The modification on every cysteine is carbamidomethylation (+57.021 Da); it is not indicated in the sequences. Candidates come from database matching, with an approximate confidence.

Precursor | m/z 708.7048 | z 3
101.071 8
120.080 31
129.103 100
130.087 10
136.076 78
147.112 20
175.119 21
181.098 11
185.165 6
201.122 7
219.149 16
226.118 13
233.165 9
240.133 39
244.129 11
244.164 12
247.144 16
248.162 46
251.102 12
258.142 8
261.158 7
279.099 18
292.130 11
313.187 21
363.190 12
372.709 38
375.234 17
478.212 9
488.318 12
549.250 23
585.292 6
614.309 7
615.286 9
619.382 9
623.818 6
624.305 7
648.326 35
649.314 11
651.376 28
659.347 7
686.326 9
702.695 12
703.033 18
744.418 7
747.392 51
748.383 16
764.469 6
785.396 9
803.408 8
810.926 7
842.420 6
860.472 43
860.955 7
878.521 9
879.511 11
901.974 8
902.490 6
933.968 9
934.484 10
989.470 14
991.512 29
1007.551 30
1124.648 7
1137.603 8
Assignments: imm(F) = 120.080, y1-H2O = 129.103, y1-NH3 = 130.087, y1 = 147.112, b2-H2O = 240.133, int. DK = 244.129, y2 = 248.162, b2 = 258.142, y3 = 363.190, y4 = 478.212, y5 = 549.250, b5-H2O = 615.286, b11-H2O(2+) = 623.818, b11-NH3(2+) = 624.305, y6 = 648.326, b6-H2O = 686.326, prec-H2O(3+) = 702.695, prec-NH3(3+) = 703.033, y7 = 747.392, b7-H2O = 785.396, b7 = 803.408, y15(2+) = 810.926, y8 = 860.472, y17(2+) = 933.968, b9 = 989.470, y9 = 1007.551
Leading candidate: EKM(ox)VEAVADKFIVVADDTK 0.99
Measured neutral mass: 2123.093 Da
Stretches of unproven order: E1-K2, M3-V4, E5-V7, A8-D9

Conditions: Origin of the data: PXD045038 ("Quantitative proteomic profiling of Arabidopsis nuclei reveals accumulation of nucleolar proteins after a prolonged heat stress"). Biological source: Arabidopsis thaliana. Conditions of this sample: strain: Col-0; material: seedling nuclei; time: 15-day-old seedlings; medium: MS medium with 1% sucrose; extract: nuclear protein extract. Peptides were produced with trypsin as the protease. The mass spectrometer used for acquisition was Q Exactive Plus.